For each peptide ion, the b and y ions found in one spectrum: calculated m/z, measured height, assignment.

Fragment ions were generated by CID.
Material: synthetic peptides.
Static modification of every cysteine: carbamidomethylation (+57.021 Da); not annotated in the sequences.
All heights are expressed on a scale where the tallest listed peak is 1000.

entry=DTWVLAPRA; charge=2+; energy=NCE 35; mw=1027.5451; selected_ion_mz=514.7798
          mz       I(rel)        label
      217.08           20          b2+
      343.21          420          y3+
      403.16          230          b3+
      406.74          380         y7++
      414.25          800          y4+
      457.27           30         y8++
      470.26           80         b8++
      502.23          630          b4+
      527.33         1000          y5+
      615.31          590          b5+
      626.40          400          y6+
      686.35          350          b6+
      783.40           20          b7+
      812.48           90          y7+
$$$$

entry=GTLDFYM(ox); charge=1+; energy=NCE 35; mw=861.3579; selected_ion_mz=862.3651
          mz       I(rel)        label
      272.16           39          b3+
      329.12          566          y2+
      387.19           53          b4+
      476.18          368          y3+
      534.26          395          b5+
      591.21          211          y4+
      697.32         1000          b6+
      704.30          290          y5+
$$$$

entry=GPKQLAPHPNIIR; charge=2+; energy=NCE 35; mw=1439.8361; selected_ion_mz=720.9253
          mz       I(rel)        label
      283.18           30          b3+
      288.20           20          y2+
      375.22           20         y6++
      401.29           10          y3+
      411.24           80          b4+
      515.33           10          y4+
      524.32          100          b5+
      577.33           90        b11++
      579.84           70        y10++
      595.36          320          b6+
      612.38          260          y5+
      643.89          200        y11++
      692.41           40          b7+
      749.44           30          y6+
      829.47          170          b8+
      846.49         1000          y7+
      917.53          410          y8+
     1030.62          230          y9+
     1040.56           10         b10+
     1153.65           20         b11+
     1158.67          120         y10+
     1266.73           60         b12+
     1286.77           10         y11+
$$$$

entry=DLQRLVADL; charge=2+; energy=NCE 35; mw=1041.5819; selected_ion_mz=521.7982
          mz       I(rel)        label
      229.12           70          b2+
      247.13          270          y2+
      318.17          380          y3+
      357.18           20          b3+
      363.22          130         b6++
      398.74           70         b7++
      407.74           50         y7++
      417.23          100          y4+
      456.25          370         b8++
      464.28           20         y8++
      513.28          420          b4+
      530.32           20          y5+
      626.36          160          b5+
      686.42           60          y6+
      725.43         1000          b6+
      796.47          520          b7+
      814.48           80          y7+
      911.49          200          b8+
$$$$